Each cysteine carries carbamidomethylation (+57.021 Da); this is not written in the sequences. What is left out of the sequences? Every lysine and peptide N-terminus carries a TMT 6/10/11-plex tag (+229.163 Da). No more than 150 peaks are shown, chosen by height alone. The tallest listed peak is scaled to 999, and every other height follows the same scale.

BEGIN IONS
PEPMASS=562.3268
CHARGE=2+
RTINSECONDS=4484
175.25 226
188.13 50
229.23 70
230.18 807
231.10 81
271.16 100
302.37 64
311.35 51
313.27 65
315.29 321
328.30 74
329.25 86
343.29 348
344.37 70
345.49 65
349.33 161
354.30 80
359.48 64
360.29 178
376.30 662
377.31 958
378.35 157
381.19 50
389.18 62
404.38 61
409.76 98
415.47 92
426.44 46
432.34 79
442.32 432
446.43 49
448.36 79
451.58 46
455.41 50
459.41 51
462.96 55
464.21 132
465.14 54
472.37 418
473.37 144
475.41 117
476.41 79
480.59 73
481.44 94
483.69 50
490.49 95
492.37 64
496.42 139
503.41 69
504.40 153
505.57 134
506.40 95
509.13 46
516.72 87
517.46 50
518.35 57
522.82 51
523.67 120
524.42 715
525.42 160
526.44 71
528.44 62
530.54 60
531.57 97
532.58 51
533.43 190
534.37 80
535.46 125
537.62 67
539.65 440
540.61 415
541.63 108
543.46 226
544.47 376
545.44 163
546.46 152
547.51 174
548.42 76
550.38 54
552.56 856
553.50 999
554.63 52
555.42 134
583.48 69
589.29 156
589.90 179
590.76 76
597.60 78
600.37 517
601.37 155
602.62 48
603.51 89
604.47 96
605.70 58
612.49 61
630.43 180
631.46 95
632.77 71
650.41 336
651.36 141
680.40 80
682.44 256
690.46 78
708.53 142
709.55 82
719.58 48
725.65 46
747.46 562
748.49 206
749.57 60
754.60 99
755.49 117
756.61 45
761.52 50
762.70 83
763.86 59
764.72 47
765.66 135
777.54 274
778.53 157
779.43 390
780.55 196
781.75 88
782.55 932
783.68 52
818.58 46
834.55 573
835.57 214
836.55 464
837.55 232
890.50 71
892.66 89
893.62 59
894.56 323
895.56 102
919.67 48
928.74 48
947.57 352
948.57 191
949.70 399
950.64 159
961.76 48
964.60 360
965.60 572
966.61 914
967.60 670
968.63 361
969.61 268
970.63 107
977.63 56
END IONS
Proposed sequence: FFPSQLR (confidence 90%)
Chemical formula: C51[13C]4H83N12[15N]O12 | Calculated monoisotopic mass: 1122.6389 Da | Precursor error: +0.2 ppm | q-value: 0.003 | From protein: Blue-copper-protein-like protein (Synpcc7942_2540, Q31K49) | Location: 57-63 | Taxon: Synechococcus elongatus | Observed mass: 1122.639 Da
Explained peaks: 175.25: y1, 349.33: a1, 377.31: b1, 378.35: b1 13C, 496.42: a2, 503.41: y4, 524.42: b2, 525.42: b2 13C, 553.50: precursor-H2O^2, 600.37: y5, 601.37: y5 13C, 603.51: b3-H2O, 690.46: b4-H2O, 708.53: b4, 709.55: b4 13C, 747.46: y6, 748.49: y6 13C, 818.58: b5-H2O, 836.55: b5, 837.55: b5 13C, 949.70: b6, 950.64: b6 13C

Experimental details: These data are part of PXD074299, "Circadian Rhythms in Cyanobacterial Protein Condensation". The sample originates from Synechococcus elongatus PCC 7942 = FACHB-805. Conditions of this sample: strain: PCC 7942; time: dusk; extract: insoluble pellet fraction. For digestion, trypsin was used. Spectra from Orbitrap Fusion Lumos, fragmentation method CID. MS2 resolution: low (0.5 m/z tolerance).